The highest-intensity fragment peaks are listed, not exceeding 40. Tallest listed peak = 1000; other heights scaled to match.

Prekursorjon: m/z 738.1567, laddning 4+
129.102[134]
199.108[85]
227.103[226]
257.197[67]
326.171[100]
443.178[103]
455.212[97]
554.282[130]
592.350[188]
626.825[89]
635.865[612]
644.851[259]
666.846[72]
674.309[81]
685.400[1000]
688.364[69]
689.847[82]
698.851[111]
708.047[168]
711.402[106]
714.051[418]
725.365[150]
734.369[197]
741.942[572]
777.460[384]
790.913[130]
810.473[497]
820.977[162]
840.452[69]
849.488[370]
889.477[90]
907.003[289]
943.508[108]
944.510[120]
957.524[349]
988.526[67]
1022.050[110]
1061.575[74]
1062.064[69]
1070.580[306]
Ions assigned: 592.350 -> y(11)++ | 635.865 -> y(12)++ | 685.400 -> y(13)++ | 741.942 -> y(14)++ | 777.460 -> y(15)++ | 820.977 -> y(16)++ | 849.488 -> y(17)++ | 907.003 -> y(18)++ | 957.524 -> y(19)++ | 1022.050 -> y(20)++ | 1070.580 -> y(21)++ | 714.051 -> y(21)+++ | 257.197 -> b(2) | 129.102 -> b(2)++ | 711.402 -> b(6) | 810.473 -> b(7) | 626.825 -> b(11)++ | 698.851 -> b(13)++ | 734.369 -> b(14)++ | 790.913 -> b(15)++ | 840.452 -> b(16)++ | 1061.575 -> y(21)-H2O++ | 1062.064 -> y(21)-NH3++ | 689.847 -> b(13)-H2O++ | 725.365 -> b(14)-H2O++ | 199.108 -> internal PE-CO | 227.103 -> internal PE | 326.171 -> internal PVE | 443.178 -> internal PETD | 455.212 -> internal PVEE | 554.282 -> internal PVEEV
First choice: KKPVEEVPETDGSAIVSGTEAAVKPVRR [probable]
Molecular formula: C127H217N37O43; Monoisotopic mass: 2948.5931 Da; Share of listed intensity explained: 88%; Protein match: Transcription termination factor Rho (rho, B2UQ10); Protein's organism: Akkermansia muciniphila; Neutral mass: 2948.598 Da; Residues the ladder does not order: P3-E6, G18-R28

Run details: Sample origin: Akkermansia muciniphila ATCC BAA-835. Digestion: trypsin. Fragmentation by HCD; spectra measured on Orbitrap Exploris 480.